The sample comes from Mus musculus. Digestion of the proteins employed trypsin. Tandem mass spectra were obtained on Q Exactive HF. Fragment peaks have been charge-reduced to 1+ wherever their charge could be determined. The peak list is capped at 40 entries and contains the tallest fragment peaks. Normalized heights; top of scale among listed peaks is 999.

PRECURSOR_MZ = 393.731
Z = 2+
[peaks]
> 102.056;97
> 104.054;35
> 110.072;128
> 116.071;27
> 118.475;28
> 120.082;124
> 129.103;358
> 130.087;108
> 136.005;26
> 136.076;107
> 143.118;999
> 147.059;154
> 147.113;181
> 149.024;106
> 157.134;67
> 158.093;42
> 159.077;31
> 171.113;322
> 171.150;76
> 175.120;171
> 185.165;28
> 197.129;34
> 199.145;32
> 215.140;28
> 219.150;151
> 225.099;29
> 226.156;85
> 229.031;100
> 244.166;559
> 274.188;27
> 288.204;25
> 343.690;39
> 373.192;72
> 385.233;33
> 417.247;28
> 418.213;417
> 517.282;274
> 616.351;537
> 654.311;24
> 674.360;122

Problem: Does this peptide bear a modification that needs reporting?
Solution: Yes (propionamide on C5).

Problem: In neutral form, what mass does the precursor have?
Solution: Subtract 1.00728 from the m/z and multiply the result by 2: 785.447 Da.

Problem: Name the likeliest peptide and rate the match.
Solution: AVVVC(+71.04)PK
Probability correct: 0.90
Not ruled out: none found

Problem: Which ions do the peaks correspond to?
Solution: a2 = 143.118, y2 = 244.166, y5 = 616.351, y3 = 418.213, y1-18 = 129.103, b2 = 171.113, y4 = 517.282, y1 = 147.113, y1-17 = 130.087, y2-18 = 226.156, internal-VV-28 = 171.150, internal-VVC(+71.04) = 373.192, internal-VV = 199.145

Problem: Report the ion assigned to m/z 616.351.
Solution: The signal at m/z 616.351 corresponds to y5, namely the last 5 residues (VVCPK), charge 1+.